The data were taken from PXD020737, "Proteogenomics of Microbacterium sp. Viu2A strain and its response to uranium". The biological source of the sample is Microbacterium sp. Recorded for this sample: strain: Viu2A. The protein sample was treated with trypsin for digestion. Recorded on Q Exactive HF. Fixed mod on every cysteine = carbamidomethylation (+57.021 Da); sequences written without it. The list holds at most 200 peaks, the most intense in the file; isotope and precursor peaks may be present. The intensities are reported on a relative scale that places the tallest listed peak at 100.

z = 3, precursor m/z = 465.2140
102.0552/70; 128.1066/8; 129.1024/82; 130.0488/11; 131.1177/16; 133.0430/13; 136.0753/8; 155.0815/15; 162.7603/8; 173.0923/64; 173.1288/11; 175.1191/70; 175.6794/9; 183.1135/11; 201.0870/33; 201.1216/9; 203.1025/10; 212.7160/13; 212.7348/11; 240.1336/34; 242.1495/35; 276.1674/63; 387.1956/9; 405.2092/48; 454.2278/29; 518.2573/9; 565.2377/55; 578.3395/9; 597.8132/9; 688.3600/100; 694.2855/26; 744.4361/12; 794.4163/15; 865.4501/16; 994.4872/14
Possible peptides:
- EKVDLDECETR, probability 0.99
Chemical formula: C55H92N16O24S
Error: +0.8 ppm
Matched intensity: 44%
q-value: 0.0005
Protein match: Uncharacterized protein (NMQ05_03870, A0ACD4B8X1)
Residues: 14-24
Order not shown by the fragments: E1-D6
Ions assigned:
175.12  y1
102.06  a1
276.17  y2
565.24  y4
405.21  y3
240.13  b2-H2O
454.23  b4-H2O
694.29  y5
133.04  C(cam) immonium
387.20  y3-H2O